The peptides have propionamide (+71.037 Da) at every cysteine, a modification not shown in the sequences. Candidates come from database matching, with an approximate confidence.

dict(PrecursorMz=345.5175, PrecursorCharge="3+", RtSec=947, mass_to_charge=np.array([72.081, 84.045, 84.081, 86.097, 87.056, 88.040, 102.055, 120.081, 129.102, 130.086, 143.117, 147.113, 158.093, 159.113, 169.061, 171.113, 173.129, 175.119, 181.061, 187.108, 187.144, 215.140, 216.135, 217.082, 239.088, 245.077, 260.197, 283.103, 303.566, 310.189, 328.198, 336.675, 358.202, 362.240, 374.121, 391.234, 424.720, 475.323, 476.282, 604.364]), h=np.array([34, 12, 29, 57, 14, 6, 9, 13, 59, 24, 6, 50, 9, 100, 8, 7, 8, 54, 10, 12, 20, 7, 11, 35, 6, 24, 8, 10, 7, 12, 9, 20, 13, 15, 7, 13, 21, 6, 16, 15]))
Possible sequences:
* SVDEELSKK 99%
Elemental formula: C43H75N11O18
Share of listed intensity explained: 68%
Bond coverage: 5 of 8
Observed mass: 1033.531 Da
Fragment matches:
72.081 → V immonium
84.045 → E-H2O immonium
84.081 → K-NH3 immonium
86.097 → L/I immonium
88.040 → D immonium
102.055 → E immonium
129.102 → y1-H2O
130.086 → y1-NH3
147.113 → y1
159.113 → a2
187.108 → b2
216.135 → SK internal
217.082 → DE-CO internal
245.077 → DE internal
358.202 → y6-H2O^2
362.240 → y3
374.121 → DEE internal
424.720 → y7^2
475.323 → y4
604.364 → y5

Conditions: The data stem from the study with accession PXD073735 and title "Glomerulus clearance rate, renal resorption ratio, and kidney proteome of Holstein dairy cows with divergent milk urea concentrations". This sample is of Bos taurus origin. Conditions of this sample: strain: German Holstein; material: kidney cortex and medulla; medium: total mixed ration, 15% crude protein. The proteins underwent trypsin digestion. The spectra were recorded on Q Exactive HF.